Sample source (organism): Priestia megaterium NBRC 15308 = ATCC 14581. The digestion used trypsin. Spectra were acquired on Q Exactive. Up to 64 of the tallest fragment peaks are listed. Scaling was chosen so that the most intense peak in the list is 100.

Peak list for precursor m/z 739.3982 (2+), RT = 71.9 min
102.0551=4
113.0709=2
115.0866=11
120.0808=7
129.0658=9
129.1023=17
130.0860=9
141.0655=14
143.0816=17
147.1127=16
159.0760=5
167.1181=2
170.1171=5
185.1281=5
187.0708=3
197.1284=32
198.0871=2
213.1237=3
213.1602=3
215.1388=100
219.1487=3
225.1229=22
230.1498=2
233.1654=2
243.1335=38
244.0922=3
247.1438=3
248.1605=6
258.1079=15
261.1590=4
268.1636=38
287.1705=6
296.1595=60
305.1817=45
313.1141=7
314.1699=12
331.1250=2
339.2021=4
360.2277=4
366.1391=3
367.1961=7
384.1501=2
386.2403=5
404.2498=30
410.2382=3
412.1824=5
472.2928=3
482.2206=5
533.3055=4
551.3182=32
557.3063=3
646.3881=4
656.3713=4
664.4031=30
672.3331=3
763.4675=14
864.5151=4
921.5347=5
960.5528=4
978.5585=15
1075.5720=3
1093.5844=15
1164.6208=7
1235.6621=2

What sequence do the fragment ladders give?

Precursor (2+) at m/z 739.3982: neutral mass 1476.782 Da.

y series, read from the C-terminus, starting from water plus a proton (19.018):
y1 147.1127: +128.0949 = K
y2 248.1605: +101.0478 = T
y3 305.1817: +57.0212 = G
y4 404.2498: +99.0681 = V
y5 551.3182: +147.0684 = F
y6 664.4031: +113.0849 = L/I
y7 763.4675: +99.0644 = V
y8 864.5151: +101.0476 = T
y9 921.5347: +57.0196 = G
y10 978.5585: +57.0238 = G
y11 1093.5844: +115.0259 = D
y12 1164.6208: +71.0364 = A
y13 1235.6621: +71.0413 = A
From the last y ion to the whole peptide (MH+): 242.13 = a gap that fits E + L/I, or K + N (order open)

With a proton (1.007) as the starting point, the b ladder from the N-terminus reads:
b2 243.1335: +242.1262 = a gap that fits E + L/I, or K + N (order open)
b3 314.1699: +71.0364 = A

So far the sequence reads [242.1262 Da]AADGGTVLFVGTK, with masses in place of the unread parts. I and L are not distinguished.

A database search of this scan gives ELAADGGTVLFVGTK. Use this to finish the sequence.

EL accounts for the 242.1262 gap (calc. 242.127).
Its calculated mass is 1476.782 Da, and the precursor gives 1476.782.

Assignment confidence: very strong, 99%
Peak identities:
  102.0551 a1
  115.0866 internal-AA-CO
  120.0808 imm. F
  129.1023 y1-H2O
  130.0860 y1-NH3
  141.0655 internal-GT-H2O
  143.0816 internal-AA
  147.1127 y1
  159.0760 internal-GT
  185.1281 internal-LA
  187.0708 internal-AD
  213.1602 internal-VL
  215.1388 a2
  219.1487 internal-FV-CO
  225.1229 b2-H2O
  230.1498 y2-H2O
  233.1654 internal-LF-CO
  243.1335 b2
  244.0922 internal-ADG
  247.1438 internal-FV
  248.1605 y2
  258.1079 internal-AAD
  261.1590 internal-LF
  287.1705 y3-H2O
  296.1595 b3-H2O
  305.1817 y3
  314.1699 b3
  331.1250 internal-DGGT
  360.2277 internal-VLF
  367.1961 b4-H2O
  386.2403 y4-H2O
  404.2498 y4
  482.2206 b5-H2O
  533.3055 y5-H2O
  551.3182 y5
  646.3881 y6-H2O
  664.4031 y6
  763.4675 y7
  864.5151 y8
  921.5347 y9
  960.5528 y10-H2O
  978.5585 y10
  1075.5720 y11-H2O
  1093.5844 y11
  1164.6208 y12
  1235.6621 y13